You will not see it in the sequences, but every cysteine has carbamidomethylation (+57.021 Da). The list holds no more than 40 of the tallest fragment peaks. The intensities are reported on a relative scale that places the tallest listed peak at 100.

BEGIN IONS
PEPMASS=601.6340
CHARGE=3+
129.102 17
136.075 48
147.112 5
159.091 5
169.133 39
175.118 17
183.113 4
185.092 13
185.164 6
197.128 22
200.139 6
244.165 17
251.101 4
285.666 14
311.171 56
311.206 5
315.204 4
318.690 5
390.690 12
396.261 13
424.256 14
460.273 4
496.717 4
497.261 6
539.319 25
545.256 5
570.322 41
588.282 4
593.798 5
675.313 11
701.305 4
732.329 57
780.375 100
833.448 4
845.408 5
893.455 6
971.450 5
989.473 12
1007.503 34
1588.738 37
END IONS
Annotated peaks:
y1-H2O: 129.102
immonium Y: 136.075
y1: 147.112
immonium W: 159.091
y2: 244.165
a2: 251.101
y6^2: 285.666
y3: 315.204
b7^2: 496.717
y6: 570.322
b5: 701.305
b13^2: 780.375
Candidate: YDVHWYQQLPGTAPK - 90%
Mods: none; Molecular formula: C85H119N21O23; Mass error: +0.8 ppm; Matched intensity: 38%; Source protein: Immunoglobulin lambda variable 1-40 (IGLV1-40, P01703); Protein's organism: Homo sapiens; Stretches of unproven order: Y1-W5, Y6-Q7, Q8-L9, P10-T12

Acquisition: Sample from Homo sapiens. Experimental condition: material: cerebrospinal fluid. Digestion protease: trypsin. Recorded on Q Exactive. Multiply charged fragments may be listed at their singly charged m/z, since the data were charge-deconvoluted.